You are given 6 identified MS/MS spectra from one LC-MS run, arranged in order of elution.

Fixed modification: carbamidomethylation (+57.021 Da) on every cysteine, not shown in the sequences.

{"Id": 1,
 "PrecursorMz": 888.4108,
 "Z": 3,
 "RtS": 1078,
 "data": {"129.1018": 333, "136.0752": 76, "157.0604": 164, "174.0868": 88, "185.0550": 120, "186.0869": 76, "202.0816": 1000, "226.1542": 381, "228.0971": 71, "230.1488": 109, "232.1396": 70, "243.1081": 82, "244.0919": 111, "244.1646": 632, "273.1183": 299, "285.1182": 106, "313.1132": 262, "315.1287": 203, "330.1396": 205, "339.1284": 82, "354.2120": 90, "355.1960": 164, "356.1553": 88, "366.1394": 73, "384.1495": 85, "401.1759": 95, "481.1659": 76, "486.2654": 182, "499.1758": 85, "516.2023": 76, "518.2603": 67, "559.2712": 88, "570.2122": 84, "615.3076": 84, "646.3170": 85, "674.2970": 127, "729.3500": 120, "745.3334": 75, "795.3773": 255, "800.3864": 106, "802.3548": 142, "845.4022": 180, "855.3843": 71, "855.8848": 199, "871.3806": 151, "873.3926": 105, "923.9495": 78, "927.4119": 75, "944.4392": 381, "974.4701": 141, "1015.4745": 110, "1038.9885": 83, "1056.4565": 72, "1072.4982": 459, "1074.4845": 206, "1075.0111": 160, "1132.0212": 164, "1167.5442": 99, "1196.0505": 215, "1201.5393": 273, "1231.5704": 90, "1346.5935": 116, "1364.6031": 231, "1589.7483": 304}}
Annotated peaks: 244.1646 y2 | 486.2654 y4 | 615.3076 y5 | 729.3500 y6 | 800.3864 y7 | 944.4392 y9 | 1015.4745 y10 | 1072.4982 y11 | 1201.5393 y12 | 1364.6031 y13 | 1589.7483 y15 | 795.3773 y15(2+) | 923.9495 y17(2+) | 974.4701 y18(2+) | 1038.9885 y19(2+) | 1132.0212 y21(2+) | 1167.5442 y22(2+) | 1196.0505 y23(2+) | 1231.5704 y24(2+) | 202.0816 b2 | 273.1183 b3 | 330.1396 b4 | 401.1759 b5 | 516.2023 b6 | 129.1018 y1-H2O | 226.1542 y2-H2O | 354.2120 y3-H2O | 355.1960 y3-NH3 | 1346.5935 y13-H2O | 674.2970 y13-NH3(2+) | 185.0550 b2-NH3 | 313.1132 b4-NH3 | 384.1495 b5-NH3 | 499.1758 b6-NH3 | 570.2122 b7-NH3 | 927.4119 b10-H2O | 1056.4565 b11-H2O | 174.0868 a2 | 186.0869 internal NA | 230.1488 internal TK | 243.1081 internal NQ | 244.0919 internal NE | 315.1287 internal ANE | 518.2603 internal EPKY | 646.3170 internal PKYEGA | 136.0752 imm. Y
Peptide candidates: {"SNAGADAETKEPKYEGAGSANENQPK": "high, 99%"}
Precursor mass error: -0.0 ppm; Neutral mass: 2662.211 Da; Order not fixed by the main ion series: S1-N2, K10-E11, P12-K13, G18-S19, N23-Q24, P25-K26

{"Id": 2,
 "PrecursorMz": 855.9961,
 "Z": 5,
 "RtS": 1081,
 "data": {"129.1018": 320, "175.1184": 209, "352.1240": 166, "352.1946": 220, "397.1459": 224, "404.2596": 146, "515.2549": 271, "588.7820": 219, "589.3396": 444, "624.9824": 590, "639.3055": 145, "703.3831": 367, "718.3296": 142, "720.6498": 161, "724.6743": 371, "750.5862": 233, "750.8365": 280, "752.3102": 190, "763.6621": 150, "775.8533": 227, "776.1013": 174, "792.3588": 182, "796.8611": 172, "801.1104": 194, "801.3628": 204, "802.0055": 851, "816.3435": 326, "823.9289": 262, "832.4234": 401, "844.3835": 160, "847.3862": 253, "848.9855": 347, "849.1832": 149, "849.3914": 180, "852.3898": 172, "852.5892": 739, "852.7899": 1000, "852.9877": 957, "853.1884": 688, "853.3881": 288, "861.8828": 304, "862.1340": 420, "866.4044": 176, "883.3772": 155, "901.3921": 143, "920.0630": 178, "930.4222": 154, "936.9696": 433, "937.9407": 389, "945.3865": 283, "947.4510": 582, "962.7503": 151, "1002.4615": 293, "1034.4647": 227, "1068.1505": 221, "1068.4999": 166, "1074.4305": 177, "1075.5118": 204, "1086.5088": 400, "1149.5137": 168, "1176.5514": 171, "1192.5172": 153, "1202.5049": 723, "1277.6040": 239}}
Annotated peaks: 175.1184 y1 | 404.2596 y3 | 589.3396 y5 | 703.3831 y6 | 352.1946 y6(2+) | 832.4234 y7 | 947.4510 y8 | 1075.5118 y9 | 1176.5514 y10 | 588.7820 y10(2+) | 1277.6040 y11 | 639.3055 y11(2+) | 823.9289 y15(2+) | 936.9696 y17(2+) | 624.9824 y17(3+) | 515.2549 b5 | 816.3435 b8 | 945.3865 b9 | 1074.4305 b10 | 752.3102 b14(2+) | 720.6498 b20(3+) | 763.6621 b21(3+) | 1202.5049 b22(2+) | 802.0055 b22(3+) | 920.0630 b25(3+) | 962.7503 b27(3+) | 930.4222 y8-NH3 | 852.3898 precursor-H2O(5+) | 852.5892 precursor-NH3(5+) | 852.7899 precursor-NH3(5+) isotope | 852.9877 precursor-NH3(5+) 2nd isotope | 853.1884 precursor-NH3(5+) 3rd isotope
Peptide candidates: {"GSRVDGEDEEGKEDGREEGKEDPEKGALTTQDENGQTKR": "high, 99%"}
Precursor mass error: +1.1 ppm; Neutral mass: 4274.944 Da; Order not fixed by the main ion series: G1-D5, G6-D8, G11-D14, G15-K20, P23-E24, G26-A27, G35-Q36, T37-K38

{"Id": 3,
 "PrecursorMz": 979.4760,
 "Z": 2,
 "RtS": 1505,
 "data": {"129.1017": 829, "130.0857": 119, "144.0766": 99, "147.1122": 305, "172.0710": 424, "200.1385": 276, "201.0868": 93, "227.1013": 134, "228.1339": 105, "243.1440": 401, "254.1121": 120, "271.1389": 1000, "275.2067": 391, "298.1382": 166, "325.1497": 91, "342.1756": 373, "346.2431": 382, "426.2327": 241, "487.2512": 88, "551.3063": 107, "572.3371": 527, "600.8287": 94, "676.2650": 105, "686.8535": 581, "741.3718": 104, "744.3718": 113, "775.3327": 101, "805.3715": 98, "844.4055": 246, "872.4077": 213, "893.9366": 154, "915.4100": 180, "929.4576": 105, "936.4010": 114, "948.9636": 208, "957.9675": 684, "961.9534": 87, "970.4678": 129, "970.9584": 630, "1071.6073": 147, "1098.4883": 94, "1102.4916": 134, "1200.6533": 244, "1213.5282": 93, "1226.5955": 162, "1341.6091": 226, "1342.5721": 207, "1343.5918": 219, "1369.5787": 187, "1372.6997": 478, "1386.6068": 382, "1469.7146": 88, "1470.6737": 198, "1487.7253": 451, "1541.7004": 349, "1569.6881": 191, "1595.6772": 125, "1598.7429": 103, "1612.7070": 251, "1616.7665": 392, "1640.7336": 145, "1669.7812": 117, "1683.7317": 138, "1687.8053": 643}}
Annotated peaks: 147.1122 y1 | 275.2067 y2 | 346.2431 y3 | 572.3371 y5 | 1071.6073 y9 | 1200.6533 y10 | 600.8287 y10(2+) | 1372.6997 y12 | 686.8535 y12(2+) | 1487.7253 y13 | 744.3718 y13(2+) | 1616.7665 y14 | 1687.8053 y15 | 844.4055 y15(2+) | 893.9366 y16(2+) | 929.4576 y17(2+) | 172.0710 b2 | 271.1389 b3 | 342.1756 b4 | 1386.6068 b13 | 1612.7070 b15 | 1683.7317 b16 | 129.1017 y1-H2O | 130.0857 y1-NH3 | 1469.7146 y13-H2O | 1669.7812 y15-H2O | 1369.5787 b13-NH3 | 1595.6772 b15-NH3 | 144.0766 a2 | 243.1440 a3 | 970.4678 precursor-H2O(2+) | 970.9584 precursor-NH3(2+) | 200.1385 internal AK | 201.0868 internal AE | 227.1013 internal EP | 298.1382 internal PEA | 426.2327 internal PEAK
Peptide candidates: {"[Carbamyl]-GAVAEDGDELRTEPEAKK": "high, 99%"}
Precursor mass error: -0.7 ppm; Neutral mass: 1956.937 Da; Order not fixed by the main ion series: G7-D8, L10-E13, P14-E15

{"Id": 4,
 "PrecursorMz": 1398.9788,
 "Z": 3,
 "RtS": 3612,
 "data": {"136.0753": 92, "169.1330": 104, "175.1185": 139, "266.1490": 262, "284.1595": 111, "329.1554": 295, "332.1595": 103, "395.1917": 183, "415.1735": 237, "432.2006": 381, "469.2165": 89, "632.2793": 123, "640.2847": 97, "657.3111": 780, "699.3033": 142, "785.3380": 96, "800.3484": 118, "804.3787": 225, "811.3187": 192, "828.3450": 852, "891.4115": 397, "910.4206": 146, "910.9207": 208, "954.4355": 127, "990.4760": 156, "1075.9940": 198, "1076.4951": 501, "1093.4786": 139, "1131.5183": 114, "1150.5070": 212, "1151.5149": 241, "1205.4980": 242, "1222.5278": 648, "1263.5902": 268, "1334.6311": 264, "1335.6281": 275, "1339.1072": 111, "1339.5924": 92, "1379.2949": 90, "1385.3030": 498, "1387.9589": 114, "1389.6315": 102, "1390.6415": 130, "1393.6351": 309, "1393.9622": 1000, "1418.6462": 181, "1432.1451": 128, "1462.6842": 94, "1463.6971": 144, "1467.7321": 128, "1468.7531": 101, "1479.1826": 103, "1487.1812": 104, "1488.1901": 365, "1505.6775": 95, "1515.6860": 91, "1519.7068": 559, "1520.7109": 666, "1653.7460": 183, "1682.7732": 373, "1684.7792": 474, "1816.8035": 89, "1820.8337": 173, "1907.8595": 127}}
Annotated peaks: 175.1185 y1 | 432.2006 y3 | 657.3111 y5 | 804.3787 y6 | 891.4115 y7 | 990.4760 y8 | 1150.5070 y9 | 1263.5902 y10 | 1334.6311 y11 | 1462.6842 y12 | 1519.7068 y13 | 1682.7732 y14 | 910.4206 y15(2+) | 1075.9940 y18(2+) | 1487.1812 y25(2+) | 329.1554 b2 | 699.3033 b6 | 828.3450 b7 | 1093.4786 b10 | 1222.5278 b11 | 1418.6462 b13 | 1505.6775 b14 | 415.1735 y3-NH3 | 640.2847 y5-NH3 | 1131.5183 y19-NH3(2+) | 811.3187 b7-NH3 | 1205.4980 b11-NH3 | 800.3484 a7 | 266.1490 internal PPA | 284.1595 internal PVS | 332.1595 internal PFS | 395.1917 internal EPPA | 469.2165 internal PFSH | 632.2793 internal PFSHY | 136.0753 imm. Y | 910.9207 y15(2+) isotope | 1076.4951 y18(2+) isotope | 1151.5149 y9 isotope | 1335.6281 y11 isotope | 1463.6971 y12 isotope | 1520.7109 y13 isotope
Peptide candidates: {"[Carbamyl]-ERPGSEEPPAEPVSFYTQPFSHYGQALCVSFPQPCR": "high, 99%"}
Precursor mass error: +3.5 ppm; Neutral mass: 4193.915 Da; Order not fixed by the main ion series: E1-R2, P3-E6, P8-A10, P12-V13, F15-Q18, P19-S21, P32-Q33, P34-C35

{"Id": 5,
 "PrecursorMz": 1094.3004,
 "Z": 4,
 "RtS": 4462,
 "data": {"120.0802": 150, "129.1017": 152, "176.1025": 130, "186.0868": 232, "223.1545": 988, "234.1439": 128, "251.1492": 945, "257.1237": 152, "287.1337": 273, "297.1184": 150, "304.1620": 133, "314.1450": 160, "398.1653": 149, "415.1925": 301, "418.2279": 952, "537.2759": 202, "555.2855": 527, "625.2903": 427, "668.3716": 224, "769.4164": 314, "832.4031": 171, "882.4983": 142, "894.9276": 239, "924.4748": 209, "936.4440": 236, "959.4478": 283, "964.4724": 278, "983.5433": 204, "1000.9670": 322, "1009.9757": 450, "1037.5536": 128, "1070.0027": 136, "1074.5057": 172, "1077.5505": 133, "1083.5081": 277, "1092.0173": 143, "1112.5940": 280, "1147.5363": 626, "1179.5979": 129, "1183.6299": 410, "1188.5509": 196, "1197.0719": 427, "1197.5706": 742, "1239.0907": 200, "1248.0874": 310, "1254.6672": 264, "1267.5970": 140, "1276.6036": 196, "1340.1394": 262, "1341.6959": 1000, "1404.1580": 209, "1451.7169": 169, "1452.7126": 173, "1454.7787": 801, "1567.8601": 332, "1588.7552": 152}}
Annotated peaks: 234.1439 y2 | 418.2279 y4 | 555.2855 y5 | 668.3716 y6 | 769.4164 y7 | 882.4983 y8 | 983.5433 y9 | 1112.5940 y10 | 1183.6299 y11 | 1254.6672 y12 | 1341.6959 y13 | 1454.7787 y14 | 1567.8601 y15 | 251.1492 b2 | 625.2903 b6 | 964.4724 b9 | 1077.5505 b10 | 1451.7169 b13 | 1588.7552 b14 | 894.9276 b16(2+) | 959.4478 b17(2+) | 1009.9757 b18(2+) | 1083.5081 b19(2+) | 1147.5363 b20(2+) | 1197.0719 b21(2+) | 1340.1394 b24(2+) | 1404.1580 b25(2+) | 936.4440 b25(3+) | 129.1017 y1-H2O | 537.2759 y5-H2O | 1000.9670 b18-H2O(2+) | 1074.5057 b19-H2O(2+) | 1188.5509 b21-NH3(2+) | 1239.0907 b22-NH3(2+) | 1267.5970 b23-NH3(2+) | 223.1545 a2 | 186.0868 internal GQ | 257.1237 internal QQ | 287.1337 internal TGQ | 314.1450 internal GQQ | 415.1925 internal TGQQ | 120.0802 imm. F | 1197.5706 b21(2+) isotope | 1452.7126 b13 isotope
Peptide candidates: {"HISGTEPLEITCIHAEETFQVTGQQIISAAETLTLHPSSK": "high, 99%"}
Precursor mass error: -2.8 ppm; Neutral mass: 4373.172 Da; Order not fixed by the main ion series: H1-I2, S3-E6, P7-E9, T11-I13, A15-E16, T22-Q24, P37-S38, S39-K40

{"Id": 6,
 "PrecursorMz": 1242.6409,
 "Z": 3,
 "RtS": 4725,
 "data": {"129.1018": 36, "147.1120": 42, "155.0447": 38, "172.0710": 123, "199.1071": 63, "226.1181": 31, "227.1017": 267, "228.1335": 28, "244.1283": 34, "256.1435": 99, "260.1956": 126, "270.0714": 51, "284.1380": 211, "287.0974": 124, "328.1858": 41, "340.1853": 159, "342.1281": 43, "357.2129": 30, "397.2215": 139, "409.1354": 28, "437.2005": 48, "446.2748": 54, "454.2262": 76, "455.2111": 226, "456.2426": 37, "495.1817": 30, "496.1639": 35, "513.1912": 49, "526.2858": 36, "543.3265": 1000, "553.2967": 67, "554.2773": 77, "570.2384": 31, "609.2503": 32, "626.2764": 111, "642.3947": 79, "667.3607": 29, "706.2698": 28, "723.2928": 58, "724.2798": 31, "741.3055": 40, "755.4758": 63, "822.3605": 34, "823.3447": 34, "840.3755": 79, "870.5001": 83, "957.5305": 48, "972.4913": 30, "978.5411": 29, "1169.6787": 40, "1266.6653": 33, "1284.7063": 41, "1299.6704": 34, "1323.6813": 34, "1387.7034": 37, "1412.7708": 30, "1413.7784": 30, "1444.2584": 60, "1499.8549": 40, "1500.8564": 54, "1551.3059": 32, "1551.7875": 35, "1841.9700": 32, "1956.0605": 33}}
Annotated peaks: 147.1120 y1 | 260.1956 y2 | 446.2748 y3 | 543.3265 y4 | 642.3947 y5 | 755.4758 y6 | 870.5001 y7 | 1169.6787 y10 | 1284.7063 y11 | 1499.8549 y13 | 1956.0605 y17 | 978.5411 y17(2+) | 1266.6653 y22(2+) | 1323.6813 y23(2+) | 1387.7034 y24(2+) | 1444.2584 y25(2+) | 172.0710 b2 | 287.0974 b3 | 513.1912 b5 | 626.2764 b6 | 129.1018 y1-H2O | 155.0447 b2-NH3 | 270.0714 b3-NH3 | 495.1817 b5-H2O | 496.1639 b5-NH3 | 609.2503 b6-NH3 | 723.2928 b7-NH3 | 822.3605 b8-NH3 | 199.1071 internal PE-CO | 227.1017 internal PE | 228.1335 internal LN | 244.1283 internal KD | 256.1435 internal PW-CO | 284.1380 internal PW | 328.1858 internal LVD | 340.1853 internal PEL | 342.1281 internal DPE | 397.2215 internal PWL | 454.2262 internal PELN | 455.2111 internal DPEL | 456.2426 internal ELNV | 553.2967 internal PELNV | 1500.8564 y13 isotope
Peptide candidates: {"NGDPELNVIQNYNEGIIDN[Deamidated]LSKDSLVDLVPWLK": "fairly high, 85%", "NGDPELNVIQNYN[Deamidated]EGIIDNLSKDSLVDLVPWLK": "very low, 5%", "NGDPELN[Deamidated]VIQNYNEGIIDNLSKDSLVDLVPWLK": "very low, 5%"}
The doubt is over which residue is modified.
Precursor mass error: +4.6 ppm; Neutral mass: 3724.901 Da; Order not fixed by the main ion series: N1-G2, P4-E5, N7-V8, Y12-I16, I17-L20, S21-K22, S24-V26

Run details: organism=Homo sapiens. Sample details: clinical group: histologically normal; time: fetal; material: testis; extract: basic reversed-phase peptide fractionation; method: basic reversed-phase fractionation, LTQ Orbitrap Elite; fraction: 14. The proteins underwent trypsin digestion. Fragmentation: HCD.